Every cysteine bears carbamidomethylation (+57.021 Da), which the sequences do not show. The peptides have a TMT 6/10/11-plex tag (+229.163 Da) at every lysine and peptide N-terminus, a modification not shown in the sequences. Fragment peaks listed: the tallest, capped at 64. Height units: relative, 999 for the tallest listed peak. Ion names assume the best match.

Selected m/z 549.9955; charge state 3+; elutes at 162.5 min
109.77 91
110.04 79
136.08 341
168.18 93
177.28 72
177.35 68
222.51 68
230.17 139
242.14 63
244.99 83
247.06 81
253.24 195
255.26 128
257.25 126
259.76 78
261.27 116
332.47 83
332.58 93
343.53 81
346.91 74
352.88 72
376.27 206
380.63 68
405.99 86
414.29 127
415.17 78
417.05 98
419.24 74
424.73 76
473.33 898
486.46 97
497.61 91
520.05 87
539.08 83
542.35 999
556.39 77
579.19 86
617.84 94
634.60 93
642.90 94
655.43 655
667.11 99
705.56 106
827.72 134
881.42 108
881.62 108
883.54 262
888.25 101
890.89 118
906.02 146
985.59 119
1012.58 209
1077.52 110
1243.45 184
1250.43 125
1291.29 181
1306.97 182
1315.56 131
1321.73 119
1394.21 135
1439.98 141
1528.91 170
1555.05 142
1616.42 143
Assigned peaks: y1 +K 376.27; y2 +P 473.33; y8++ 617.84; b2 +IA 414.29; b3 +Q 542.35; b4 +L 655.43; b6 +LD 883.54; b7 +E 1012.58; Y immonium 136.08; intact tag 230.17
Matches:
  IAQLLDEYPK (confidence 99%)
Monoisotopic mass: 1646.9649 Da
Precursor error: -0.1 ppm
Bonds covered: 7 of 9
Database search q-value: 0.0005
Stretches of unproven order: I1-A2, L5-D6

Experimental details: Sample organism: Mytilus galloprovincialis. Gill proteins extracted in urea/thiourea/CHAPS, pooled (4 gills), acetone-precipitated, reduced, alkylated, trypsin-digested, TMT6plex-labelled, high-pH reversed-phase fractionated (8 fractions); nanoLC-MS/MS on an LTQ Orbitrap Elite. Conditions of this sample: run type: fraction series; material: gills; mixed conditions: control, solvent control (acetone) and TDCPP 10 µg/L at 7 and 28 days; extract: high pH reversed-phase peptide fraction; fraction: fraction 5. Protein cleavage by trypsin. The instrument in this experiment was LTQ Orbitrap Elite.